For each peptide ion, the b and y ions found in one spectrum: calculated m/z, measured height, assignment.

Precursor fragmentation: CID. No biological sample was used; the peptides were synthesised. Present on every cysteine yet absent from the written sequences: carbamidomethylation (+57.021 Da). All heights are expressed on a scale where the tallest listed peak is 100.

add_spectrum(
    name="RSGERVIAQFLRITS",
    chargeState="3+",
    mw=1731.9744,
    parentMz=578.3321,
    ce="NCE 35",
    mz=[207.098, 244.140, 293.656, 295.187, 301.162, 320.182, 343.191, 368.721, 399.733, 430.204, 435.251, 468.269, 476.283, 499.281, 572.815, 574.345, 586.306, 589.367, 629.357, 652.396, 685.374, 707.407, 736.435, 745.428, 788.944, 798.458, 814.473, 864.494, 869.495, 935.531, 997.554, 1048.615, 1144.622, 1147.683, 1257.706],
    ab=[5, 4, 28, 3, 3, 9, 5, 4, 14, 20, 7, 9, 31, 42, 100, 3, 3, 15, 38, 29, 19, 8, 38, 34, 100, 3, 9, 25, 2, 27, 1, 10, 1, 11, 1],
    label=["y2", "b2", "b5²⁺", "y5²⁺", "b3", "y3", "b6²⁺", "y6²⁺", "b7²⁺", "b4", "b8²⁺", "y8²⁺", "y4", "b9²⁺", "b10²⁺", "y10²⁺", "b5", "y5", "b11²⁺", "y11²⁺", "b6", "b12²⁺", "y6", "y13²⁺", "y14²⁺", "b7", "b14²⁺", "y7", "b8", "y8", "b9", "y9", "b10", "y10", "b11"]
)

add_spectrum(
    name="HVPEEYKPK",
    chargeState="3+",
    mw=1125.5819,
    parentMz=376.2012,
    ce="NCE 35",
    mz=[119.071, 122.586, 147.113, 167.597, 186.634, 232.119, 237.135, 244.166, 268.166, 296.640, 332.687, 334.187, 372.261, 397.208, 442.219, 445.735, 463.230, 490.745, 495.269, 535.324, 592.273, 664.366, 755.336, 793.409, 883.431, 890.462],
    ab=[1, 1, 4, 1, 1, 3, 78, 33, 100, 3, 8, 5, 1, 1, 1, 74, 65, 12, 17, 52, 42, 18, 7, 3, 2, 1],
    label=["b2²⁺", "y2²⁺", "y1", "b3²⁺", "y3²⁺", "b4²⁺", "b2", "y2", "y4²⁺", "b5²⁺", "y5²⁺", "b3", "y3", "y6²⁺", "b7²⁺", "y7²⁺", "b4", "b8²⁺", "y8²⁺", "y4", "b5", "y5", "b6", "y6", "b7", "y7"]
)

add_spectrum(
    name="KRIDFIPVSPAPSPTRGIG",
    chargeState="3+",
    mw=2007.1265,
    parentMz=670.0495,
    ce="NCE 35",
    mz=[189.123, 246.145, 252.150, 257.161, 285.203, 300.677, 330.695, 344.193, 387.237, 392.719, 398.287, 402.246, 428.238, 435.763, 485.298, 503.294, 513.314, 520.280, 528.814, 569.814, 577.340, 600.346, 612.859, 618.341, 660.383, 661.385, 674.883, 687.378, 704.901, 748.417, 753.427, 773.467, 784.431, 855.468, 862.473, 870.520, 882.002, 910.513, 940.523, 952.521, 969.588, 1039.553, 1056.620, 1138.621, 1153.673, 1224.710, 1235.674, 1348.758, 1408.795],
    ab=[1, 1, 1, 1, 1, 2, 1, 1, 3, 56, 2, 1, 4, 3, 8, 1, 6, 31, 29, 1, 12, 21, 68, 52, 3, 6, 1, 7, 7, 5, 1, 32, 100, 10, 2, 1, 1, 5, 5, 40, 24, 23, 27, 2, 1, 10, 2, 1, 1],
    label=["y2", "y3", "y5²⁺", "b4²⁺", "b2", "y6²⁺", "b5²⁺", "y7²⁺", "b6²⁺", "y8²⁺", "b3", "y4", "y9²⁺", "b7²⁺", "b8²⁺", "y5", "b4", "y11²⁺", "b9²⁺", "y12²⁺", "b10²⁺", "y6", "b11²⁺", "y13²⁺", "b5", "b12²⁺", "y14²⁺", "y7", "b13²⁺", "y15²⁺", "b14²⁺", "b6", "y8", "y9", "y17²⁺", "b7", "b16²⁺", "b17²⁺", "y18²⁺", "y10", "b8", "y11", "b9", "y12", "b10", "b11", "y13", "y14", "b13"]
)

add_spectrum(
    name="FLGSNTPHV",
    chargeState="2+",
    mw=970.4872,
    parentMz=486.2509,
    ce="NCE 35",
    mz=[227.126, 255.145, 261.160, 284.148, 318.181, 352.198, 356.175, 405.213, 412.717, 453.246, 519.256, 567.289, 620.304, 654.321, 711.342, 717.357, 824.426, 854.416],
    ab=[1, 1, 29, 1, 3, 8, 1, 4, 5, 5, 1, 4, 1, 4, 100, 1, 2, 1],
    label=["y4²⁺", "y2", "b2", "y5²⁺", "b3", "y3", "y7²⁺", "b4", "y8²⁺", "y4", "b5", "y5", "b6", "y6", "y7", "b7", "y8", "b8"]
)

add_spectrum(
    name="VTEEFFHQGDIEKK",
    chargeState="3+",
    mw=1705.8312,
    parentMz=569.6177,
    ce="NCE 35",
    mz=[201.123, 202.629, 259.171, 275.208, 330.166, 345.195, 404.250, 409.224, 445.706, 459.209, 477.754, 509.735, 517.334, 538.246, 551.288, 595.759, 606.277, 624.822, 632.361, 652.301, 689.344, 689.383, 716.823, 753.345, 753.865, 780.870, 804.389, 817.441, 890.404, 954.500, 1018.463, 1101.569, 1190.511, 1303.595, 1432.638],
    ab=[6, 1, 1, 3, 1, 1, 1, 1, 1, 1, 1, 1, 2, 1, 8, 1, 1, 8, 1, 1, 17, 17, 2, 1, 100, 1, 44, 1, 1, 1, 1, 1, 1, 1, 1],
    label=["b2", "y3²⁺", "y4²⁺", "y2", "b3", "y6²⁺", "y3", "y7²⁺", "b7²⁺", "b4", "y8²⁺", "b8²⁺", "y4", "b9²⁺", "y9²⁺", "b10²⁺", "b5", "y10²⁺", "y5", "b11²⁺", "y11²⁺", "y6", "b12²⁺", "b6", "y12²⁺", "b13²⁺", "y13²⁺", "y7", "b7", "y8", "b8", "y9", "b10", "b11", "b12"]
)

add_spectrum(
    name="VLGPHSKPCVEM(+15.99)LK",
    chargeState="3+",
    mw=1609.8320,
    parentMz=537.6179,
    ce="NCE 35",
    mz=[204.120, 213.160, 260.197, 270.181, 296.166, 318.175, 360.214, 367.234, 407.232, 408.740, 446.717, 488.755, 510.764, 536.275, 554.280, 602.811, 622.810, 635.343, 671.336, 676.328, 699.847, 719.420, 732.871, 756.389, 795.374, 816.473, 892.427, 976.503, 1020.522, 1107.554, 1204.614],
    ab=[1, 5, 1, 2, 1, 1, 1, 1, 1, 1, 10, 2, 5, 1, 7, 1, 15, 3, 13, 3, 100, 5, 7, 11, 1, 1, 5, 1, 1, 1, 1],
    label=["y3²⁺", "b2", "y2", "b3", "b6²⁺", "y5²⁺", "b7²⁺", "b4", "y3", "b8²⁺", "y7²⁺", "b9²⁺", "y8²⁺", "y4", "y9²⁺", "b11²⁺", "y10²⁺", "y5", "y11²⁺", "b12²⁺", "y12²⁺", "b7", "b13²⁺", "y13²⁺", "y6", "b8", "y7", "b9", "y8", "y9", "b11"]
)

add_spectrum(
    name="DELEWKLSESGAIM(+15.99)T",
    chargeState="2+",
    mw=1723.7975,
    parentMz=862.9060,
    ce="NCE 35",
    mz=[245.077, 267.101, 358.161, 380.185, 451.222, 487.203, 501.251, 508.244, 595.276, 609.288, 673.283, 673.317, 684.329, 724.318, 729.859, 740.871, 801.378, 803.377, 805.393, 811.350],
    ab=[1, 8, 3, 7, 1, 7, 2, 4, 21, 3, 22, 22, 8, 13, 11, 13, 16, 100, 33, 13],
    label=["b2", "y2", "b3", "y3", "y4", "b4", "b8²⁺", "y5", "y6", "b10²⁺", "b5", "b12²⁺", "y12²⁺", "y7", "b13²⁺", "y13²⁺", "b6", "b14²⁺", "y14²⁺", "y8"]
)

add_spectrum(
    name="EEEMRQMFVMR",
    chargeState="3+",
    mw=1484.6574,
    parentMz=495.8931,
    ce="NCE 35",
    mz=[175.119, 203.118, 259.092, 276.652, 306.159, 338.142, 342.172, 388.135, 402.171, 405.228, 406.201, 484.252, 519.176, 541.226, 549.772, 552.296, 590.760, 614.293, 656.280, 675.277, 683.337, 803.335, 811.395, 1081.444],
    ab=[4, 2, 3, 18, 24, 1, 5, 2, 2, 77, 18, 78, 3, 8, 26, 100, 2, 25, 2, 3, 19, 1, 3, 1],
    label=["y1", "y3²⁺", "b2", "y4²⁺", "y2", "b5²⁺", "y5²⁺", "b3", "b6²⁺", "y3", "y6²⁺", "y7²⁺", "b4", "b8²⁺", "y8²⁺", "y4", "b9²⁺", "y9²⁺", "b10²⁺", "b5", "y5", "b6", "y6", "b8"]
)

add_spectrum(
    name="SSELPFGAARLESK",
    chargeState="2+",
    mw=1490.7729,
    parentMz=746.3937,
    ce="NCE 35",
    mz=[234.145, 304.114, 363.187, 416.238, 417.198, 476.271, 489.772, 508.762, 514.251, 538.298, 565.304, 594.840, 629.825, 632.373, 659.362, 661.319, 673.341, 702.878, 703.410, 718.341, 774.447, 789.378, 831.468, 860.415, 978.537, 1016.516, 1075.589, 1129.600, 1188.674, 1258.643, 1317.716, 1345.675],
    ab=[6, 8, 1, 1, 5, 2, 2, 1, 1, 55, 1, 37, 1, 5, 8, 2, 1, 4, 12, 2, 5, 2, 16, 1, 9, 4, 100, 3, 3, 25, 1, 4],
    label=["y2", "b3", "y3", "y8²⁺", "b4", "y4", "y9²⁺", "b10²⁺", "b5", "y10²⁺", "b11²⁺", "y11²⁺", "b12²⁺", "y5", "y12²⁺", "b6", "b13²⁺", "y13²⁺", "y6", "b7", "y7", "b8", "y8", "b9", "y9", "b10", "y10", "b11", "y11", "b12", "y12", "b13"]
)

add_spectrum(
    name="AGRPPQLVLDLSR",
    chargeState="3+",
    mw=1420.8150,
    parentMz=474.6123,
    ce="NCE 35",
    mz=[175.119, 188.121, 191.614, 240.140, 262.151, 285.167, 302.177, 304.169, 360.711, 375.235, 382.220, 408.253, 410.245, 466.787, 472.282, 479.272, 490.262, 520.809, 524.301, 569.335, 580.843, 603.346, 607.331, 624.359, 647.385, 675.896, 702.414, 720.415, 815.499, 819.484, 932.568, 943.557],
    ab=[2, 1, 1, 1, 7, 1, 10, 17, 53, 14, 1, 8, 100, 42, 1, 1, 51, 1, 13, 2, 6, 94, 11, 3, 2, 3, 21, 20, 10, 9, 1, 1],
    label=["y1", "y3²⁺", "b4²⁺", "b5²⁺", "y2", "b3", "y5²⁺", "b6²⁺", "b7²⁺", "y3", "b4", "y7²⁺", "b8²⁺", "b9²⁺", "y8²⁺", "b5", "y4", "y9²⁺", "b10²⁺", "y10²⁺", "b11²⁺", "y5", "b6", "b12²⁺", "y11²⁺", "y12²⁺", "y6", "b7", "y7", "b8", "b9", "y8"]
)

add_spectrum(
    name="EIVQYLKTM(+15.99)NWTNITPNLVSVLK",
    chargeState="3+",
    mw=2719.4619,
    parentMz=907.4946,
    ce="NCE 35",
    mz=[260.197, 273.186, 342.202, 359.265, 386.750, 435.276, 446.297, 470.261, 485.800, 488.279, 542.342, 545.366, 561.797, 599.364, 633.324, 649.888, 658.450, 711.858, 742.927, 746.408, 762.382, 772.493, 799.949, 819.403, 869.545, 873.466, 874.503, 875.945, 926.469, 970.593, 974.995, 975.551, 988.038, 1032.017, 1044.580, 1083.677, 1088.559, 1122.586, 1126.111, 1138.093, 1181.609, 1190.141, 1197.720, 1231.143, 1236.629, 1239.675, 1287.685, 1296.217, 1298.768, 1422.709, 1484.847, 1523.756, 1637.799, 1750.883, 1851.931],
    ab=[1, 1, 2, 1, 1, 2, 7, 2, 3, 1, 1, 2, 1, 3, 6, 4, 3, 7, 3, 12, 9, 26, 12, 10, 68, 2, 10, 100, 14, 77, 2, 3, 14, 1, 12, 18, 4, 4, 3, 6, 9, 5, 19, 6, 3, 22, 3, 2, 12, 4, 1, 2, 1, 1, 1],
    label=["y2", "y5²⁺", "b3", "y3", "y7²⁺", "y8²⁺", "y4", "b4", "y9²⁺", "b8²⁺", "y10²⁺", "y5", "b9²⁺", "y11²⁺", "b5", "y12²⁺", "y6", "b11²⁺", "y13²⁺", "b6", "b12²⁺", "y7", "y14²⁺", "b13²⁺", "y8", "y15²⁺", "b7", "b14²⁺", "b15²⁺", "y9", "b16²⁺", "b8", "y17²⁺", "b17²⁺", "y18²⁺", "y10", "b18²⁺", "b9", "y19²⁺", "b19²⁺", "b20²⁺", "y20²⁺", "y11", "b21²⁺", "b10", "y21²⁺", "b22²⁺", "y22²⁺", "y12", "b11", "y13", "b12", "b13", "b14", "b15"]
)

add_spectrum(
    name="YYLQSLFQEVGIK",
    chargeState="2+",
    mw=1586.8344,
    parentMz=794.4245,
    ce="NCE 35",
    mz=[260.197, 317.218, 327.134, 416.287, 440.218, 467.274, 545.329, 568.277, 574.819, 631.361, 655.309, 673.388, 712.893, 768.393, 820.456, 915.461, 933.540, 1020.572, 1043.520, 1148.631, 1172.562, 1261.715, 1271.631, 1328.652, 1424.778, 1441.736],
    ab=[1, 18, 32, 10, 16, 1, 15, 14, 4, 40, 9, 26, 5, 19, 73, 8, 33, 100, 7, 44, 6, 27, 21, 5, 2, 12],
    label=["y2", "y3", "b2", "y4", "b3", "y8²⁺", "y5", "b4", "y10²⁺", "y11²⁺", "b5", "y6", "y12²⁺", "b6", "y7", "b7", "y8", "y9", "b8", "y10", "b9", "y11", "b10", "b11", "y12", "b12"]
)